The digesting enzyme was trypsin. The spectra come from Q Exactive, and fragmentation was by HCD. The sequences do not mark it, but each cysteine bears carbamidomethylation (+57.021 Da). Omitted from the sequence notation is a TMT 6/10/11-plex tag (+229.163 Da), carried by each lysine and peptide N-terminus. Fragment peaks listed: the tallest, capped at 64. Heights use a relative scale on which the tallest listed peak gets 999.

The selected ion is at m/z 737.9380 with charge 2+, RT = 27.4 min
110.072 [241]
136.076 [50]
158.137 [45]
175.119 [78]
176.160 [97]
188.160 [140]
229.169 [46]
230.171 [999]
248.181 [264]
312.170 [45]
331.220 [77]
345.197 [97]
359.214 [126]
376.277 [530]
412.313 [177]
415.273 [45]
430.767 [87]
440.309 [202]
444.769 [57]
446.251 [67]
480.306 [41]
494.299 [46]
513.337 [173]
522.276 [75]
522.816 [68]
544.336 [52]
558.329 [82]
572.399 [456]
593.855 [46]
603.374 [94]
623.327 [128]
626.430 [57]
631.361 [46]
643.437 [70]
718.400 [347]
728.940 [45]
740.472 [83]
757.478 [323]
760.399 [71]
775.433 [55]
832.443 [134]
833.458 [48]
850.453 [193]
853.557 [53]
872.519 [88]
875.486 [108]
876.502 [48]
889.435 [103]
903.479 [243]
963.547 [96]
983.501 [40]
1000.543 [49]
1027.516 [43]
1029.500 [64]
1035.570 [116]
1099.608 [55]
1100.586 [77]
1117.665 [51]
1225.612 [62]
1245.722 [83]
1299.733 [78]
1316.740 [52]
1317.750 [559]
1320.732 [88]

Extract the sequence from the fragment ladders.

The precursor is at m/z 737.9380, its charge is 2+, and its neutral mass is 1473.861 Da.

Reading from the C-terminal end, the y series starts at water plus a proton (19.018):
y1 376.277: +357.259 = K(+229.16)
y3 572.399: +196.122 = a mass that would fit P + V
y4 643.437: +71.038 = A
y ion 757.478: +114.041 = a gap consistent with N, or G + G
y ion 1035.570: +278.092 = a mass that would fit D + Y, or F + M, or M + M(+15.99)
Subtracting the last y ion from MH+: 439.30 = a mass that would fit L/I + P, after taking off the terminal +229.16

The b ions, taken from the N-terminus, build up from a proton (1.007):
b2 440.309: +439.302 = a mass that would fit L/I + P, after taking off the terminal +229.16
b3 603.374: +163.065 = Y
b4 718.400: +115.026 = D
b ion 832.443: +114.043 = a gap consistent with N, or G + G
b ion 903.479: +71.036 = A
b ion 1000.543: +97.064 = P
b ion 1099.608: +99.065 = V
From the last b ion up to MH+ less water: 357.25 = K(+229.16)

Reading, N- to C-terminus: <439.302>YD<114.043>APVK (unresolved stretches are given as masses).

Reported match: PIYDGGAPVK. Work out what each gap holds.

439.302 = (+229.16)-PI (calculated 439.300)
114.043 = GG (calculated 114.043)
Calculated mass 1473.860 Da; observed 1473.861 Da.

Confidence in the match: 99%
Peaks accounted for: 136.076 Imm-Y | 230.171 tag ion | 376.277 y1 | 412.313 a2 | 440.309 b2 | 572.399 y3 | 603.374 b3 | 643.437 y4 | 718.400 b4 | 728.940 parent-H2O++ | 757.478 y6 | 832.443 b6 | 875.486 a7 | 903.479 b7 | 1000.543 b8 | 1035.570 y8 | 1099.608 b9